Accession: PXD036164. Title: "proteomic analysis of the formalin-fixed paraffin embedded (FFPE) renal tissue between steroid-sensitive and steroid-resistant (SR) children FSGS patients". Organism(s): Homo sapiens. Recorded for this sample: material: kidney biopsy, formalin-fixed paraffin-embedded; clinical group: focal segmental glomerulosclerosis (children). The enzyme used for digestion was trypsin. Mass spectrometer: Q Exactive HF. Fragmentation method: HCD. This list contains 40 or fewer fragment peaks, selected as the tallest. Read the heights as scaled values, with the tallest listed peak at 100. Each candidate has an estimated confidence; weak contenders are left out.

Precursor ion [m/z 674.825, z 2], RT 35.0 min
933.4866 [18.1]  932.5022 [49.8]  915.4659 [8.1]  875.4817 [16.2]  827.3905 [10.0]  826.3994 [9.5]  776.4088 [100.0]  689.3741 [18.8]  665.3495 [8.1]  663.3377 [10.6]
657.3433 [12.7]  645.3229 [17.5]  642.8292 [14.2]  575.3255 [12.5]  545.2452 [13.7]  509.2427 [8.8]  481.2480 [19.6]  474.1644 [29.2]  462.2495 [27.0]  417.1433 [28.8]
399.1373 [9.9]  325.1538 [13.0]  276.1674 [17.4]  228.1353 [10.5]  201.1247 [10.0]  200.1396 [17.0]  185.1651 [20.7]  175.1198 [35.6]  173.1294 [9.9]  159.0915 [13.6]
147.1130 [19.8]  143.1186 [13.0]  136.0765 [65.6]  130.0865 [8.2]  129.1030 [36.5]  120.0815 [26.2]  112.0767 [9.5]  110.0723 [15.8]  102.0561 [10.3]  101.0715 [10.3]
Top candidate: [Gln->pyro-Glu]-QTGM[Oxidation]GVSNLWTR (0.99)
Mods: cyclisation to pyroglutamate on the N-terminus and oxidation on M4
Formula: C57H89N17O19S
Calculated mass: 1347.6241 Da
Intensity explained: 50%
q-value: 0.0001
Taxon: Homo sapiens
Neutral mass: 1347.635 Da
Fragment matches: imm Q (101.07), imm W (159.09), y1 (175.12), int(NL-CO) (200.14), int(NL) (228.14), y2 (276.17), b4-H2O (399.14), b4 (417.14), y3 (462.25), b5 (474.16), y4 (575.33), y5 (689.37), y6 (776.41), y7 (875.48), y8-NH3 (915.47), y8 (932.50)